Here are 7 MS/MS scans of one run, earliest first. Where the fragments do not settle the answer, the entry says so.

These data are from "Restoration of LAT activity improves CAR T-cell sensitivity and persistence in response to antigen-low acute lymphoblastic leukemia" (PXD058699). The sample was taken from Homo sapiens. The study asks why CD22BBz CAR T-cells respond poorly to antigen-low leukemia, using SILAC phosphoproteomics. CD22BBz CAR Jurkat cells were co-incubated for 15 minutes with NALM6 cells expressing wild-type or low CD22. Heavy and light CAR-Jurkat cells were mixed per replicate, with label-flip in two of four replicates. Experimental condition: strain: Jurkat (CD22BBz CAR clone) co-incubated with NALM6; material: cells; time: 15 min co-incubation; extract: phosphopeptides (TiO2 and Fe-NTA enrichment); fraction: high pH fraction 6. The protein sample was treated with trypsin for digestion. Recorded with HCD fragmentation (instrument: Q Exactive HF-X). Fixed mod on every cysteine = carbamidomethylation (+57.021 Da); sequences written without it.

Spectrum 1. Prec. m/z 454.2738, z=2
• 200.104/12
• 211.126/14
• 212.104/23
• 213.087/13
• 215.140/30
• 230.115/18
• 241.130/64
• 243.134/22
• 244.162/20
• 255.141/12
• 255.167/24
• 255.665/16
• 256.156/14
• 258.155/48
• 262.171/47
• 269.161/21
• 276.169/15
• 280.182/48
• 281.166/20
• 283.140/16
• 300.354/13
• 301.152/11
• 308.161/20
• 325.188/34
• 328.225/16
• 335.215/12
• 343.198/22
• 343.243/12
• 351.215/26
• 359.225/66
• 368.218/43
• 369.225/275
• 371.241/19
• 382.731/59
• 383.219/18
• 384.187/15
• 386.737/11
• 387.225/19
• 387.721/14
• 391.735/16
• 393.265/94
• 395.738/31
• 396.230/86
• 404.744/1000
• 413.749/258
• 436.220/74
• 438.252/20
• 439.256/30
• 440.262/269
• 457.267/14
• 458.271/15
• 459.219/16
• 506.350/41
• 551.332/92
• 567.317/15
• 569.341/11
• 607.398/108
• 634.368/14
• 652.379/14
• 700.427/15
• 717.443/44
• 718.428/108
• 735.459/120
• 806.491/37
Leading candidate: TAQTILEK[Label:2H(4)] (confident)
Chemical formula: C39H66[2H]4N10O14
Bonds covered: 6 of 7
Fragment annotation:
280.18	y(2)
393.27	y(3)
506.35	y(4)
607.40	y(5)
735.46	y(6)
806.49	y(7)
301.15	b(3)
262.17	y(2)-H2O
717.44	y(6)-H2O
718.43	y(6)-NH3
359.23	y(6)-H2O++
283.14	b(3)-H2O
384.19	b(4)-H2O
325.19	internal QTI-H2O
328.23	internal TIL
343.20	internal QTI
457.27	internal TILE

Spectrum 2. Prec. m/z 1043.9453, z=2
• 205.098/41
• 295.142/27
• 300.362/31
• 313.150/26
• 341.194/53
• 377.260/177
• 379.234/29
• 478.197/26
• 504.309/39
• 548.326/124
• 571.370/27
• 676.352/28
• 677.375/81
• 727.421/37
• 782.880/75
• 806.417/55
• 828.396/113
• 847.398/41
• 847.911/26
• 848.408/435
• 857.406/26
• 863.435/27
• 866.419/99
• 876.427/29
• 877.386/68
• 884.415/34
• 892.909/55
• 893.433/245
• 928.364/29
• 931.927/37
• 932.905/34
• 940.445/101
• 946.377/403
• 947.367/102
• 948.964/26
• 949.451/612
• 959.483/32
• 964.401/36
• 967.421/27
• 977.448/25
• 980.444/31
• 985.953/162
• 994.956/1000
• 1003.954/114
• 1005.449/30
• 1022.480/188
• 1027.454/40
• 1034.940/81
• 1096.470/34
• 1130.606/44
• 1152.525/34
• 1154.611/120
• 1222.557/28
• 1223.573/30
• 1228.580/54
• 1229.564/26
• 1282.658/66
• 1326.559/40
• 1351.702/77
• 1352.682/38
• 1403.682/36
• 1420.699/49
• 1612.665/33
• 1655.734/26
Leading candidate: GFEGSCS[Phospho]QK[Label:2H(4)]ESEEGNPVR[Label:13C(6)] (confident)
Chemical formula: C74[13C]6H122[2H]4N25O36PS
Bonds covered: 11 of 17
Fragment annotation:
377.26	y(3)
548.33	y(5)
677.38	y(6)
806.42	y(7)
893.43	y(8)
1022.48	y(9)
1154.61	y(10)
1282.66	y(11)
877.39	y(15)++
205.10	b(2)
478.20	b(5)
876.43	y(8)-NH3
1005.45	y(9)-NH3
1351.70	y(12)-H3PO4
676.35	y(12)-H3PO4++
828.40	y(15)-H3PO4++
892.91	y(16)-H3PO4++
932.91	y(16)-H2O++
967.42	b(9)-H3PO4
1096.47	b(10)-H3PO4
1612.67	b(15)-H3PO4
994.96	p-H3PO4++
1034.94	p-H2O++

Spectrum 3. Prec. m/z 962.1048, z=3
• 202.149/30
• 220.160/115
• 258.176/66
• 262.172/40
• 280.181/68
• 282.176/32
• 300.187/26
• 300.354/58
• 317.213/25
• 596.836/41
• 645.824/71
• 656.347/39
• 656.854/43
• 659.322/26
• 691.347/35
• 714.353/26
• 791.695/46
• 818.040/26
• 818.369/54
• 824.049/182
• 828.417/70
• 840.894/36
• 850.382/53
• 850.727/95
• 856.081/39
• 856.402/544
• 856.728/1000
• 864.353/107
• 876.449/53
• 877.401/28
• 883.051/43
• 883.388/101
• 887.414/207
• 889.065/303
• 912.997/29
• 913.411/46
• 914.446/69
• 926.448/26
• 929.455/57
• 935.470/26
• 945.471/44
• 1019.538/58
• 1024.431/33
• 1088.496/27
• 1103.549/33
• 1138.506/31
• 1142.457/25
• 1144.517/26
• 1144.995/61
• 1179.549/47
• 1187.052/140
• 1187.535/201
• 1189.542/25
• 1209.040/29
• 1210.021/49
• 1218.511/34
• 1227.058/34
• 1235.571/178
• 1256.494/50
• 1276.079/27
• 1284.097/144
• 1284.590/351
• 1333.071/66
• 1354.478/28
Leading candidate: SK[Label:2H(4)]PPPTYES[Phospho]EEEDK[Label:2H(4)]CK[Label:2H(4)]PMSYEEK[Label:2H(4)] (likely); else SK[Label:2H(4)]PPPT[Phospho]YESEEEDK[Label:2H(4)]CK[Label:2H(4)]PMSYEEK[Label:2H(4)] (unlikely)
Localization is not certain.
Fragment annotation (best match):
280.18	y(2)
659.32	y(5)
887.41	y(7)
1019.54	y(8)
656.35	y(10)++
1333.07	y(21)++
220.16	b(2)
317.21	b(3)
262.17	y(2)-H2O
1138.51	y(18)-H3PO4++
1235.57	y(20)-H3PO4++
1284.10	y(21)-H3PO4++
202.15	b(2)-H2O
300.19	b(3)-NH3
929.46	p-H3PO4+++
656.85	y(10)++ M+1
1284.59	y(21)-H3PO4++ M+1

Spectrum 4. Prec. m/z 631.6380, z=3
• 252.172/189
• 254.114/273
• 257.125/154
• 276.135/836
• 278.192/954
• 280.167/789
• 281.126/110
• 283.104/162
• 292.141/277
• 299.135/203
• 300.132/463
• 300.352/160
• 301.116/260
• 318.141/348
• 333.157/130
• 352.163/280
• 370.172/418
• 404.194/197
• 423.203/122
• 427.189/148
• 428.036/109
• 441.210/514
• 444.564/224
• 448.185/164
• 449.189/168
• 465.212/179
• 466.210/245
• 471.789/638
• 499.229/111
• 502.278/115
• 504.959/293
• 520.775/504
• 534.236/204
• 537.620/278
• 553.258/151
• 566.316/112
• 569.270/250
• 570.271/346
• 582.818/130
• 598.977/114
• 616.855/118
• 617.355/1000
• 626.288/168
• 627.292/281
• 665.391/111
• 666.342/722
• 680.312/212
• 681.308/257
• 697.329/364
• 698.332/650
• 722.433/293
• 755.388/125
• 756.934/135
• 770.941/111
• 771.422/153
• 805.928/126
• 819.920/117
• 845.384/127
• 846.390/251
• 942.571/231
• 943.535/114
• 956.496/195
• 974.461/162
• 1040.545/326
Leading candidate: SPS[Phospho]PLPGHPPAPAR[Label:13C(6)]S[Phospho]PR[Label:13C(6)] (possible); else S[Phospho]PSPLPGHPPAPAR[Label:13C(6)]S[Phospho]PR[Label:13C(6)] (unlikely)
Localization is not certain.
Fragment annotation (best match):
278.19	y(2)
1040.55	y(9)
520.78	y(9)++
666.34	y(12)++
771.42	y(14)++
427.19	b(8)++
942.57	y(9)-H3PO4
471.79	y(9)-H3PO4++
617.36	y(12)-H3PO4++
722.43	y(14)-H3PO4++
805.93	y(15)-H3PO4++
846.39	y(15)-NH3++
254.11	b(3)-H3PO4
755.39	b(8)-H3PO4
598.98	p-H3PO4+++
292.14	internal PGH
502.28	internal PLPGH

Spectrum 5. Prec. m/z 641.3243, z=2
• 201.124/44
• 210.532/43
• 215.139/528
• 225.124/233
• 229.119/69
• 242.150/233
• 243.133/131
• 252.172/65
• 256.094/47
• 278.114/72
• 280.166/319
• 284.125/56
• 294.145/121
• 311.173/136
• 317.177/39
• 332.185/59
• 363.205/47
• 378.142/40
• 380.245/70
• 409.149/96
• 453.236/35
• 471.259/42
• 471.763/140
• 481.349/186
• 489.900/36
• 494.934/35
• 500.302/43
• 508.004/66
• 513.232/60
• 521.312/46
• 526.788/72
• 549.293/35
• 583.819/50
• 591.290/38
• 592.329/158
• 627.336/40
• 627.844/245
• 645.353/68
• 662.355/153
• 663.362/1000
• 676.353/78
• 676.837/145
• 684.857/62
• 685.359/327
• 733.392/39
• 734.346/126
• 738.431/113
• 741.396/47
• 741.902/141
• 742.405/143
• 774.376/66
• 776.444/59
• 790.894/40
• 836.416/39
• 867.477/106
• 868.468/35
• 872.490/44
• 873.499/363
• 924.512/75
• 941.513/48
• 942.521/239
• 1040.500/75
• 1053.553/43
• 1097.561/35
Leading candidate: LQS[Phospho]PLPGESAAK[Label:2H(4)] (probable)
Chemical formula: C52H85[2H]4N14O21P
Bonds covered: 5 of 11
Fragment annotation:
380.25	y(4)
663.36	y(7)
332.19	y(7)++
776.44	y(8)
873.50	y(9)
1040.50	y(10)
242.15	b(2)
409.15	b(3)
645.35	y(7)-H2O
942.52	y(10)-H3PO4
471.76	y(10)-H3PO4++
225.12	b(2)-NH3
311.17	b(3)-H3PO4
521.31	b(5)-H3PO4
592.33	p-H3PO4++
284.13	internal PGE
378.14	internal S[Phospho]PL
513.23	internal PGESAA

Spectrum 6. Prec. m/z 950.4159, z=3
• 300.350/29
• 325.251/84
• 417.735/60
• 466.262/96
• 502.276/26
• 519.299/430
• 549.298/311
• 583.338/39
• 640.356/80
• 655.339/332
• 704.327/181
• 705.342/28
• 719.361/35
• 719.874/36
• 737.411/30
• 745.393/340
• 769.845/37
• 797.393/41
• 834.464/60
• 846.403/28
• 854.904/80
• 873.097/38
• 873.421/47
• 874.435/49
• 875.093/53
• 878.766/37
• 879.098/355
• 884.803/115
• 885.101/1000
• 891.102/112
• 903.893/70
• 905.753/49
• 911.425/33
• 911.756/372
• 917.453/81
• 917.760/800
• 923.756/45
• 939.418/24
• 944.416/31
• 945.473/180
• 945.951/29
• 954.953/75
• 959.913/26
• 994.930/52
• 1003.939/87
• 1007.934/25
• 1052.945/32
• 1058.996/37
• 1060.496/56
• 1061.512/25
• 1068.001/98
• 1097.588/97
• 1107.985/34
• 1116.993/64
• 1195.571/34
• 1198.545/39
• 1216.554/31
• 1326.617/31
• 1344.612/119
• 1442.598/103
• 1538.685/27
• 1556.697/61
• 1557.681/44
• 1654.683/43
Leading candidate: R[Label:13C(6)]R[Label:13C(6)]EEGPPPPS[Phospho]PDGASS[Phospho]DAEPEPPSGR[Label:13C(6)] (possible); else R[Label:13C(6)]R[Label:13C(6)]EEGPPPPS[Phospho]PDGAS[Phospho]SDAEPEPPSGR[Label:13C(6)] (possible)
Localization is not certain.
Fragment annotation (best match):
519.30	y(5)
745.39	y(7)
874.44	y(8)
945.47	y(9)
1060.50	y(10)
1442.60	y(14)
1654.68	y(16)
325.25	b(2)
583.34	b(4)
640.36	b(5)
737.41	b(6)
834.46	b(7)
417.74	b(7)++
466.26	b(8)++
1195.57	b(10)
704.33	b(12)++
502.28	y(5)-NH3
1216.55	y(12)-H3PO4
1344.61	y(14)-H3PO4
1556.70	y(16)-H3PO4
1007.93	y(20)-H3PO4++
1097.59	b(10)-H3PO4
549.30	b(10)-H3PO4++
655.34	b(12)-H3PO4++
719.36	b(14)-H3PO4++
903.89	b(17)-H3PO4++
939.42	b(18)-H3PO4++
1003.94	b(19)-H3PO4++
1116.99	b(21)-H3PO4++
917.76	p-H3PO4+++
944.42	p-H2O+++

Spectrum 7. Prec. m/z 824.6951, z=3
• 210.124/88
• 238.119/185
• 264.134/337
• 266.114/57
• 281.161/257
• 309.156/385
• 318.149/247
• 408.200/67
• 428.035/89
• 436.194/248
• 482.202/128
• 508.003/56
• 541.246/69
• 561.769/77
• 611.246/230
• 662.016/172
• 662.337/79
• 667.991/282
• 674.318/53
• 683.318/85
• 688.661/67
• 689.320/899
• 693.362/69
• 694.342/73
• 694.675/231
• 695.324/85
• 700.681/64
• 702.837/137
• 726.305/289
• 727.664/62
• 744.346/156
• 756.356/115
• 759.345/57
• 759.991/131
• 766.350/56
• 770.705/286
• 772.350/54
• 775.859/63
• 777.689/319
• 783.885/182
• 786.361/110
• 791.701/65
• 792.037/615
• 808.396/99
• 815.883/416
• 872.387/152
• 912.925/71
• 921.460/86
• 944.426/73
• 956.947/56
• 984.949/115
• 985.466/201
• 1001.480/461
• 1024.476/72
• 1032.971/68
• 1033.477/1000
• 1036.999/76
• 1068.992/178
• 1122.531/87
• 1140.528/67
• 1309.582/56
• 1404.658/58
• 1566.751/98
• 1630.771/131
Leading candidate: AS[Phospho]PAPGSGHPEGPGAHLDM[Oxidation]NSLDR[Label:13C(6)] (probable)
Chemical formula: C92[13C]6H153N32O39PS
Bonds covered: 10 of 23
Fragment annotation:
872.39	y(7)
985.47	y(8)
1122.53	y(9)
561.77	y(9)++
674.32	y(12)++
1404.66	y(13)
702.84	y(13)++
1630.77	y(15)
815.88	y(15)++
912.93	y(17)++
984.95	y(19)++
1033.48	y(20)++
1068.99	y(21)++
693.36	y(6)-CH4SO
1566.75	y(15)-CH4SO
783.89	y(15)-CH4SO++
1001.48	y(20)-CH4SO++
1024.48	y(20)-H2O++
1037.00	y(21)-CH4SO++
238.12	b(3)-H3PO4
309.16	b(4)-H3PO4
744.35	b(9)-H3PO4
695.32	b(16)-H3PO4++
792.04	p-H3PO4+++
436.19	internal PGSGH